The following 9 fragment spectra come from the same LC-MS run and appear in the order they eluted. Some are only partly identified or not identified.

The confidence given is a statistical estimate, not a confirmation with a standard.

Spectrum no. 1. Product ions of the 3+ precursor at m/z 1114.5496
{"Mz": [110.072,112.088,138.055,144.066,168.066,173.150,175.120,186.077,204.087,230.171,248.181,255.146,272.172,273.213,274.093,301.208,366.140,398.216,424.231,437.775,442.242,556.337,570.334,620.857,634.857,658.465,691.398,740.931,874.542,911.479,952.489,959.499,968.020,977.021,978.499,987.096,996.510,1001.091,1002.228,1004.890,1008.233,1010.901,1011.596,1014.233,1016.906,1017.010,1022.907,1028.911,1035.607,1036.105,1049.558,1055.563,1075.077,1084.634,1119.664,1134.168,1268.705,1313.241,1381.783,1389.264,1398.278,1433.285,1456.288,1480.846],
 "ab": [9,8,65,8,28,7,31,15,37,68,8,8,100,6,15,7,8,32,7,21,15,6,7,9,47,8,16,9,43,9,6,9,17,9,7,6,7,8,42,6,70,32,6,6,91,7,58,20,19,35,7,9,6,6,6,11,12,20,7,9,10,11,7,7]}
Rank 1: [TMT6plex]-AK[TMT6plex]TDHGAEIVYK[TMT6plex]S[Phospho]PVVS[Phospho]GDTS[Phospho]PR
Match probability: 0.85
Next best: [TMT6plex]-AK[TMT6plex]TDHGAEIVY[Phospho]K[TMT6plex]S[Phospho]PVVSGDTS[Phospho]PR (0.05)
The peaks do not settle the modification site.
Annotation, taking the likeliest candidate: 110.072 (immonium H); 112.088 (immonium R-NH3); 175.120 (y1+); 230.171 (intact tag); 255.146 (y2-NH3+); 272.172 (y2+); 273.213 (a1+); 301.208 (b1+); 366.140 (internal VVS[Phospho]); 437.775 (b4++); 442.242 (y4-H3PO4+); 570.334 (b7++); 634.857 (b8++); 658.465 (b2+); 691.398 (b9++); 740.931 (b10++); 874.542 (b4+); 1001.091 (b12++); 1011.596 (b5+); 1035.607 (b13-H3PO4++); 1036.105 (b13-H3PO4++ M+1); 1268.705 (b8+); 1381.783 (b9+); 1480.846 (b10+)

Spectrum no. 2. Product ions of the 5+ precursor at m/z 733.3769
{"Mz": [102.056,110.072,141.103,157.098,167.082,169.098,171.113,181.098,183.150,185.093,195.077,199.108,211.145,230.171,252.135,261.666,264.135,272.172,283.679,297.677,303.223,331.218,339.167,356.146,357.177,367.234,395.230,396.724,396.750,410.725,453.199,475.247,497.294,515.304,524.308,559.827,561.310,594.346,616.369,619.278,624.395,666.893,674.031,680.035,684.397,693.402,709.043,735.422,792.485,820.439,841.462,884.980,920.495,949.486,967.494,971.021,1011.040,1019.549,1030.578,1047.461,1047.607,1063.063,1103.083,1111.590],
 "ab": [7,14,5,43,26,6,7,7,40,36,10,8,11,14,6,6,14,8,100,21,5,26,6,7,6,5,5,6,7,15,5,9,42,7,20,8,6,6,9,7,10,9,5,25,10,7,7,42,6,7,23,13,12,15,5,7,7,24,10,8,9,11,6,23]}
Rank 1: [TMT6plex]-TPS[Phospho]PPEEPSPLPSPTASPN[Deamidated]HTLAPASPAPVRPR
Match probability: 0.90
Next best: none
Annotation: 102.056 (immonium E); 110.072 (immonium H); 141.103 (internal AP-CO); 157.098 (internal PS-CO); 167.082 (internal PS-H2O); 169.098 (internal AP); 171.113 (internal PT-CO); 181.098 (internal PT-H2O); 183.150 (internal PL-CO); 185.093 (internal PS); 199.108 (internal PT); 211.145 (internal PL); 230.171 (intact tag); 272.172 (y2+); 303.223 (a1+); 331.218 (b1+); 356.146 (internal PEE); 357.177 (internal SPTA); 395.230 (internal PSPL); 396.750 (y7++); 453.199 (internal PPEE); 497.294 (b3-H3PO4+); 515.304 (y10-H2O++); 524.308 (y10++); 559.827 (y11++); 561.310 (y16+++); 594.346 (b4-H3PO4+); 616.369 (y12++); 624.395 (y5+); 666.893 (y13++); 680.035 (y20+++); 709.043 (y21+++); 735.422 (y14++); 792.485 (y7+); 820.439 (b6-H3PO4+); 841.462 (y16++); 884.980 (y17++); 920.495 (y18++); 949.486 (b7-H3PO4+); 971.021 (y19++); 1011.040 (y20-NH3++); 1019.549 (y20++); 1030.578 (y10-NH3+); 1047.461 (b7+); 1047.607 (y10+); 1063.063 (y21++); 1103.083 (y22-NH3++); 1111.590 (y22++)

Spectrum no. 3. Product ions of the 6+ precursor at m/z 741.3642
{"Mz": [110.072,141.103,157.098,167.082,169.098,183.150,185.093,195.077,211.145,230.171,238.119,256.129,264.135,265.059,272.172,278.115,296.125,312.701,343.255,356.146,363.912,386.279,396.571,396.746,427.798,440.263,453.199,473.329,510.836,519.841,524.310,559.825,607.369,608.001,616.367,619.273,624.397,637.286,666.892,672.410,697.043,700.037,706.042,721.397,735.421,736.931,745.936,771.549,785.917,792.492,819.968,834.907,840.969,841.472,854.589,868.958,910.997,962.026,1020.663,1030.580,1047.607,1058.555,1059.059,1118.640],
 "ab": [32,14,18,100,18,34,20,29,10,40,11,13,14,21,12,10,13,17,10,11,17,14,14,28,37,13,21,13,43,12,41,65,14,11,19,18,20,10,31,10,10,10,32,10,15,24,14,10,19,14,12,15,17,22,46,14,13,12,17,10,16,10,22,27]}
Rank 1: [TMT6plex]-IAK[TMT6plex]T[Phospho]PS[Phospho]PPEEPSPLPS[Phospho]PTAS[Phospho]PNHTLAPASPAPVRPR
Match probability: 0.35
Next best: [TMT6plex]-IAK[TMT6plex]T[Phospho]PS[Phospho]PPEEPS[Phospho]PLPSPTAS[Phospho]PNHTLAPASPAPVRPR (0.25); [TMT6plex]-IAK[TMT6plex]T[Phospho]PS[Phospho]PPEEPSPLPSPT[Phospho]AS[Phospho]PNHTLAPASPAPVRPR (0.10); [TMT6plex]-IAK[TMT6plex]T[Phospho]PSPPEEPS[Phospho]PLPS[Phospho]PTAS[Phospho]PNHTLAPASPAPVRPR (0.05); anything else (0.25)
The peaks do not settle the modification site.
Annotation, taking the likeliest candidate: 110.072 (immonium H); 141.103 (internal AP-CO); 157.098 (internal PS-CO); 167.082 (internal PS-H2O); 169.098 (internal AP); 183.150 (internal PL-CO); 185.093 (internal PS); 211.145 (internal PL); 230.171 (intact tag); 238.119 (internal PAS-H2O); 256.129 (internal PAS); 265.059 (internal PS[Phospho]); 272.172 (y2+); 312.701 (y5++); 343.255 (b1+); 356.146 (internal PEE); 386.279 (b3++); 396.746 (y7++); 427.798 (b4-H3PO4++); 440.263 (y8++); 453.199 (internal PPEE); 524.310 (y10++); 559.825 (y11++); 607.369 (y5-NH3+); 616.367 (y12++); 624.397 (y5+); 637.286 (internal PPEEPS); 666.892 (y13++); 721.397 (b9-H3PO4++); 735.421 (y14++); 771.549 (b3+); 785.917 (b10-H3PO4++); 792.492 (y7+); 834.907 (b10++); 840.969 (y16++); 841.472 (y16++ M+1); 854.589 (b4-H3PO4+); 910.997 (y18-H3PO4++); 1030.580 (y10-NH3+); 1047.607 (y10+); 1118.640 (y11+)

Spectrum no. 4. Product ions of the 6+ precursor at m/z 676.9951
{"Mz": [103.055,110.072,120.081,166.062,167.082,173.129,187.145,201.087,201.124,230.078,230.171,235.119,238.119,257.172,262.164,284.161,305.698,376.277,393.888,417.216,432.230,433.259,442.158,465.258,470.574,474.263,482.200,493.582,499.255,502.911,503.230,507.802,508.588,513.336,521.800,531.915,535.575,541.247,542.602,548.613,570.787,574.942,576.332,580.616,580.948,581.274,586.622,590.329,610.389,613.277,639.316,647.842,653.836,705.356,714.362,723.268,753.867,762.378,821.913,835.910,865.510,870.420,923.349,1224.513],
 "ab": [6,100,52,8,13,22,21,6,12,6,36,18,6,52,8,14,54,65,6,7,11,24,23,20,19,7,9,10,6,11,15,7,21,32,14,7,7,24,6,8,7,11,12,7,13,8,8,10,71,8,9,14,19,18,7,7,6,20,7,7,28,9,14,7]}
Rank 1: [TMT6plex]-FRT[Phospho]PSELHNDNFSLSTIAEGSHPNDDPSAPHK[TMT6plex] isolated at M+1
Match probability: 0.70
Next best: [TMT6plex]-FRTPS[Phospho]ELHNDNFSLSTIAEGSHPNDDPSAPHK[TMT6plex] isolated at M+1 (0.20)
The peaks do not settle the modification site.
Annotation, taking the likeliest candidate: 110.072 (immonium H); 120.081 (immonium F); 173.129 (internal SL-CO); 201.087 (internal AE); 201.124 (internal SL); 230.078 (internal ND); 230.171 (intact tag); 235.119 (internal HP); 257.172 (y2++); 305.698 (y3++); 376.277 (y1+); 433.259 (y6++); 442.158 (internal PNDD); 465.258 (b6-H3PO4++); 513.336 (y2+); 521.800 (b7-H3PO4++); 570.787 (b7++); 590.329 (b8-H3PO4++); 610.389 (y3+); 639.316 (b8++); 653.836 (y10++); 714.362 (b3+); 865.510 (y6+)

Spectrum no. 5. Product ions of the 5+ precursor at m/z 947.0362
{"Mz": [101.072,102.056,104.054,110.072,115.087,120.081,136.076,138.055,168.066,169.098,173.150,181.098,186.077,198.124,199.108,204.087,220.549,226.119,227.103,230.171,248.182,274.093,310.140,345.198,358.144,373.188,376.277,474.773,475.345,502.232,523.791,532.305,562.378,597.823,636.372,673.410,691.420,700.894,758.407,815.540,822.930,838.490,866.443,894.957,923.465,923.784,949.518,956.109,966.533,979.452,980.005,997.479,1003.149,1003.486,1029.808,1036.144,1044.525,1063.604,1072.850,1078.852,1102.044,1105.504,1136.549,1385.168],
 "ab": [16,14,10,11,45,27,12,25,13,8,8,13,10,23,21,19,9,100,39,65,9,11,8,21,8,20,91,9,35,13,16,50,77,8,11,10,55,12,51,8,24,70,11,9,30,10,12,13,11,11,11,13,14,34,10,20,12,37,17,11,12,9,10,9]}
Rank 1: [TMT6plex]-DLK[TMT6plex]GPSSQEDESGGLEDS[Phospho]PDRGAC[Carbamidomethyl]ST[Phospho]PEM[Oxidation]PQFESVK[TMT6plex] isolated at M+1
Match probability: 0.60
Next best: [TMT6plex]-DLK[TMT6plex]GPSSQEDESGGLEDS[Phospho]PDRGAC[Carbamidomethyl]S[Phospho]TPEM[Oxidation]PQFESVK[TMT6plex] isolated at M+1 (0.20); [TMT6plex]-DLK[TMT6plex]GPSSQEDESGGLEDSPDRGAC[Carbamidomethyl]S[Phospho]T[Phospho]PEM[Oxidation]PQFESVK[TMT6plex] isolated at M+1 (0.15)
The peaks do not settle the modification site.
Annotation, taking the likeliest candidate: 101.072 (immonium Q); 102.056 (immonium E); 104.054 (immonium M); 120.081 (immonium F); 198.124 (internal PQ-CO); 199.108 (internal PE-CO); 226.119 (internal PQ); 227.103 (internal PE); 230.171 (intact tag); 345.198 (b1+); 373.188 (internal PQF); 376.277 (y1+); 474.773 (y6-H2O++); 475.345 (y2+); 502.232 (internal PQFE); 523.791 (y7-NH3++); 532.305 (y7++); 562.378 (y3+); 636.372 (b8++); 673.410 (y4-H2O+); 691.420 (y4+); 700.894 (b9++); 758.407 (b10++); 815.540 (b3+); 822.930 (b11++); 838.490 (y5+); 866.443 (b12++); 894.957 (b13++); 923.465 (b14++); 949.518 (y6-NH3+); 956.109 (b23+++); 980.005 (b15++); 1044.525 (b16++); 1063.604 (y7+); 1102.044 (b17++); 1136.549 (b18-H3PO4++)

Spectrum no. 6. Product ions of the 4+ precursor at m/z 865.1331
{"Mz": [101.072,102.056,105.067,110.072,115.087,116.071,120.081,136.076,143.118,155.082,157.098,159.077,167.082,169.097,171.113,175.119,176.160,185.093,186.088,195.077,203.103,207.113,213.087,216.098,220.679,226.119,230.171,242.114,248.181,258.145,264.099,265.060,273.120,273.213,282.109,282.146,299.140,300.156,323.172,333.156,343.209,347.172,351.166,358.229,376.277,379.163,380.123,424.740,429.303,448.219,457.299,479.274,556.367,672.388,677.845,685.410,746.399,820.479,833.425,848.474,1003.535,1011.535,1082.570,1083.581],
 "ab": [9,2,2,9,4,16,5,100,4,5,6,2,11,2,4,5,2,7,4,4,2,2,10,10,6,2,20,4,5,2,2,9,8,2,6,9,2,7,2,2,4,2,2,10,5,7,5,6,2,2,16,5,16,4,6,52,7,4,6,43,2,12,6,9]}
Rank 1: [TMT6plex]-QVVEYYASQGIS[Phospho]PGAPRPST[Phospho]PAM[Oxidation]T[Phospho]PSPSP
Match probability: 0.15
Next best: [TMT6plex]-QVVEYYASQGIS[Phospho]PGAPRPST[Phospho]PAM[Oxidation]TPS[Phospho]PSP (0.05); [TMT6plex]-QVVEYYASQGIS[Phospho]PGAPRPS[Phospho]T[Phospho]PAM[Oxidation]TPSPSP (0.05); [TMT6plex]-QVVEYYASQGIS[Phospho]PGAPRPS[Phospho]TPAM[Oxidation]T[Phospho]PSPSP (0.05); anything else (0.70)
The peaks do not settle the modification site.
Annotation, taking the likeliest candidate: 101.072 (immonium Q); 102.056 (immonium E); 116.071 (y1+); 136.076 (immonium Y); 143.118 (internal GI-CO); 155.082 (internal PG); 159.077 (internal AS); 169.097 (internal AP); 171.113 (internal GI); 185.093 (y2-H2O+); 186.088 (internal QG); 203.103 (y2+); 216.098 (internal SQ); 226.119 (internal PGA); 230.171 (intact tag); 265.060 (internal S[Phospho]P); 273.120 (internal SQG); 282.146 (y3-H2O+); 300.156 (y3+); 323.172 (internal PGAP); 358.229 (b1+); 429.303 (a2+); 457.299 (b2+); 479.274 (internal PGAPR); 556.367 (b3+); 685.410 (b4+); 820.479 (a5+); 848.474 (b5+); 1011.535 (b6+); 1082.570 (b7+)

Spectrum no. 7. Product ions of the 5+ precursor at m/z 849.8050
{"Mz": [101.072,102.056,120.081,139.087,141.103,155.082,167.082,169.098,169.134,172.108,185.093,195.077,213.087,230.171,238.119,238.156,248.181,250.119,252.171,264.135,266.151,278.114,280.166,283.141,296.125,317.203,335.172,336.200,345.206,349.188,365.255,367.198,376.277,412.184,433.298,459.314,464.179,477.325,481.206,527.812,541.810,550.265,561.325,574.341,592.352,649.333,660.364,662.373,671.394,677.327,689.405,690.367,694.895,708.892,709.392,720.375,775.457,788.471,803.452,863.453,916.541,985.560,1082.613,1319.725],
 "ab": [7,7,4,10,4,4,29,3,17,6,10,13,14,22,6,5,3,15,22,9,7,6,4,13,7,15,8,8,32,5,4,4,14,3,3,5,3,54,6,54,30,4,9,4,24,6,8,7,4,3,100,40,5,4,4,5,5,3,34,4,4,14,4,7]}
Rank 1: [TMT6plex]-SPFEIIS[Phospho]PPAS[Phospho]PPEM[Oxidation]TGQRVPSAPGQES[Phospho]PVPDTK[TMT6plex]
Match probability: 0.55
Next best: [TMT6plex]-SPFEIIS[Phospho]PPASPPEM[Oxidation]TGQRVPS[Phospho]APGQES[Phospho]PVPDTK[TMT6plex] (0.10); [TMT6plex]-SPFEIIS[Phospho]PPAS[Phospho]PPEM[Oxidation]TGQRVPS[Phospho]APGQESPVPDTK[TMT6plex] (0.10); [TMT6plex]-SPFEIIS[Phospho]PPASPPEM[Oxidation]T[Phospho]GQRVPSAPGQES[Phospho]PVPDTK[TMT6plex] (0.05); anything else (0.20)
The peaks do not settle the modification site.
Annotation, taking the likeliest candidate: 101.072 (immonium Q); 102.056 (immonium E); 120.081 (immonium F); 141.103 (internal PA-CO); 155.082 (internal PG); 167.082 (internal PS-H2O); 169.098 (internal PA); 185.093 (internal PS); 213.087 (internal PD); 230.171 (intact tag); 266.151 (internal PPA); 283.141 (internal PGQ); 317.203 (b1+); 336.200 (y4-H2O++); 345.206 (y4++); 376.277 (y1+); 412.184 (internal PGQE); 459.314 (y2-H2O+); 477.325 (y2+); 561.325 (b3+); 574.341 (y3-H2O+); 592.352 (y3+); 662.373 (a4+); 671.394 (y4-H2O+); 689.405 (y4+); 690.367 (b4+); 775.457 (a5+); 788.471 (y5+); 803.452 (b5+); 916.541 (b6+); 985.560 (b7-H3PO4+); 1082.613 (b8-H3PO4+)

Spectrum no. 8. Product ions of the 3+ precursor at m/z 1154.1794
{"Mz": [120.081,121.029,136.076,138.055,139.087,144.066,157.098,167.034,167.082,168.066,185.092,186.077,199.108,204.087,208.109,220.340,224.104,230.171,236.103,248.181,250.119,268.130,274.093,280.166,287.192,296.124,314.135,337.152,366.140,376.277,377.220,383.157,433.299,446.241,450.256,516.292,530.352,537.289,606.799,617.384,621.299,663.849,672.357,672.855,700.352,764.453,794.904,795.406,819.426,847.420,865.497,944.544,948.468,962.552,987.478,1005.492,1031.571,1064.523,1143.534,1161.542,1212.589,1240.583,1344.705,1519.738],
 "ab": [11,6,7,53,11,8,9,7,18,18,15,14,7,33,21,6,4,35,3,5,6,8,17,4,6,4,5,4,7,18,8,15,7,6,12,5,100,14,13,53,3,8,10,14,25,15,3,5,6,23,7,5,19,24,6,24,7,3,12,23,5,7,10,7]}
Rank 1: [TMT6plex]-GYSYFTGSSPPLS[Phospho]PS[Phospho]TPSES[Phospho]PTFSPGK[TMT6plex]
Match probability: 0.85
Next best: [TMT6plex]-GYSYFTGSS[Phospho]PPLS[Phospho]PSTPS[Phospho]ESPTFSPGK[TMT6plex] (0.05)
The peaks do not settle the modification site.
Annotation, taking the likeliest candidate: 120.081 (immonium F); 136.076 (immonium Y); 157.098 (internal SP-CO); 167.082 (internal SP-H2O); 185.092 (internal SP); 199.108 (internal TP); 230.171 (intact tag); 287.192 (b1+); 296.124 (internal PSE-H2O); 314.135 (internal PSE); 376.277 (y1+); 433.299 (y2+); 450.256 (b2+); 516.292 (y8-H3PO4++); 530.352 (y3+); 537.289 (b3+); 617.384 (y4+); 672.357 (a4+); 672.855 (y11-H3PO4++); 700.352 (b4+); 764.453 (y5+); 819.426 (a5+); 847.420 (b5+); 865.497 (y6+); 944.544 (y7-H2O+); 948.468 (b6+); 962.552 (y7+); 987.478 (b7-H2O+); 1005.492 (b7+); 1031.571 (y8-H3PO4+); 1161.542 (b9-H2O+); 1240.583 (y9-H2O+); 1344.705 (y11-H3PO4+)

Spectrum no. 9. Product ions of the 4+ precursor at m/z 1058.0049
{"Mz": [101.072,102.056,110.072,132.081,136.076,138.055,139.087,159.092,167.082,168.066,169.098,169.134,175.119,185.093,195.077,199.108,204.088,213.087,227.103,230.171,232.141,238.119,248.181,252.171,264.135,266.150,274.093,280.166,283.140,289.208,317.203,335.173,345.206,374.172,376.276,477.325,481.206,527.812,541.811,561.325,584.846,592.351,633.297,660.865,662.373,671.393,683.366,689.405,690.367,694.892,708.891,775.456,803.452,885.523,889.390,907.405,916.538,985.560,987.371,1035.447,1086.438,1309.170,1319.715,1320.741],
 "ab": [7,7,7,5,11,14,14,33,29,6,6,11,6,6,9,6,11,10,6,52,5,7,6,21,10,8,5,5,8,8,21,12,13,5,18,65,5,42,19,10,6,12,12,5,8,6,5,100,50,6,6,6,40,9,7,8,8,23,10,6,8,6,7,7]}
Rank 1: [TMT6plex]-SPFEIIS[Phospho]PPAS[Phospho]PPEMTGQRVPSAPGQES[Phospho]PVPDTK[TMT6plex]
Match probability: 0.60
Next best: [TMT6plex]-SPFEIIS[Phospho]PPASPPEMTGQRVPS[Phospho]APGQES[Phospho]PVPDTK[TMT6plex] (0.10); [TMT6plex]-SPFEIIS[Phospho]PPASPPEMT[Phospho]GQRVPSAPGQES[Phospho]PVPDTK[TMT6plex] (0.10); anything else (0.20)
The peaks do not settle the modification site.
Annotation, taking the likeliest candidate: 101.072 (immonium Q); 102.056 (immonium E); 167.082 (internal PS-H2O); 169.098 (internal PA); 185.093 (internal PS); 199.108 (internal PE-CO); 213.087 (internal PD); 227.103 (internal PE); 230.171 (intact tag); 266.150 (internal PPA); 283.140 (internal PGQ); 289.208 (a1+); 317.203 (b1+); 345.206 (y4++); 374.172 (internal PFE); 376.276 (y1+); 477.325 (y2+); 561.325 (b3+); 592.351 (y3+); 662.373 (a4+); 671.393 (y4-H2O+); 683.366 (y11-H3PO4++); 689.405 (y4+); 690.367 (b4+); 775.456 (a5+); 803.452 (b5+); 885.523 (y6+); 916.538 (b6+); 985.560 (b7-H3PO4+)

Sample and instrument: Origin (species): Mus musculus. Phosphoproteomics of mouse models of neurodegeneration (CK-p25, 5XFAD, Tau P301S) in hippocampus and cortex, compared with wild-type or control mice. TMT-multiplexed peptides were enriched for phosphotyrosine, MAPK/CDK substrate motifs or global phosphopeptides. Conditions of this sample: method: TMT labelled, phosphopeptide enrichment, LC-MS/MS. Enzymatic digestion was performed using trypsin. Fragmentation was carried out by HCD.